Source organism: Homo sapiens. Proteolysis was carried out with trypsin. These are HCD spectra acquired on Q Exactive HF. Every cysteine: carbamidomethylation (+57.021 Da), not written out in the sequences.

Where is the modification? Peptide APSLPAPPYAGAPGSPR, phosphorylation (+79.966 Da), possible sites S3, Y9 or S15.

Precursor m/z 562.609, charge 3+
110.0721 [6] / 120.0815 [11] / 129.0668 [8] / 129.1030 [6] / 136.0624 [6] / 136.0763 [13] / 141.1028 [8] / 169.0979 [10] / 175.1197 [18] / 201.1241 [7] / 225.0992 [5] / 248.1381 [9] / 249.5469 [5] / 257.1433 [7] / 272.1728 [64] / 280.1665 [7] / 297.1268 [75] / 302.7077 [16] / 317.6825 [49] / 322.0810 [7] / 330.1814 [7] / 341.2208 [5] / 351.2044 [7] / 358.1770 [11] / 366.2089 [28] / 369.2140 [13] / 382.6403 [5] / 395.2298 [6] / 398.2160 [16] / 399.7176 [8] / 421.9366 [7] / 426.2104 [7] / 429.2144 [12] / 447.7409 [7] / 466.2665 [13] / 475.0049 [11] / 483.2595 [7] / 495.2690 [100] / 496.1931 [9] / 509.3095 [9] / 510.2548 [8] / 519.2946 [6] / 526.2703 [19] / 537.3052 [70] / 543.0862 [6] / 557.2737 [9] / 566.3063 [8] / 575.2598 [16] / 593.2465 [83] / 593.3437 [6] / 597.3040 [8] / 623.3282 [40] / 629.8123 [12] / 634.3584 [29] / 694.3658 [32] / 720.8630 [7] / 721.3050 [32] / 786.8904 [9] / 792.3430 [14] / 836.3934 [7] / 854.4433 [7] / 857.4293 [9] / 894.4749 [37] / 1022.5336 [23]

y5(2+) at 297.1268, y5 at 593.2465 and b9 at 894.4749 can be explained by S15 but not by Y9. y5(2+) at 297.1268, b6 at 537.3052 and y5 at 593.2465 can be explained by S15 but not by S3. The peptide is APSLPAPPYAGAPGS(+79.97)PR; the site is S15.

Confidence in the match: probable
Also possible: PASLPAPPYAGAPGS(+79.97)PR, unlikely
Peak identities for the leading candidate:
y5-98 495.2690
y5 593.2465
y5(2+) 297.1268
b6 537.3052
y2 272.1728
y7-98 623.3282
b9 894.4749
y8-98 694.3658
y7 721.3050
b7 634.3584
b11 1022.5336
y11-98(2+) 526.2703
y1 175.1197
y4-98 398.2160
y11(2+) 575.2598
y8 792.3430
b5 466.2665
immonium Y 136.0763
b4 369.2140
y9-98(2+) 429.2144
int. PPY 358.1770
b2 169.0979
y5-98(2+) 248.1381
y4 496.1931
a6 509.3095
y9-98 857.4293
int. PPYAGA 557.2737
a2 141.1028
int. PAPPYA 597.3040
y6-98 566.3063
int. AG 129.0668
b4-18 351.2044
int. SL 201.1241
int. PGS(+79.97) 322.0810
int. PSLP 395.2298
b6-18 519.2946
a4 341.2208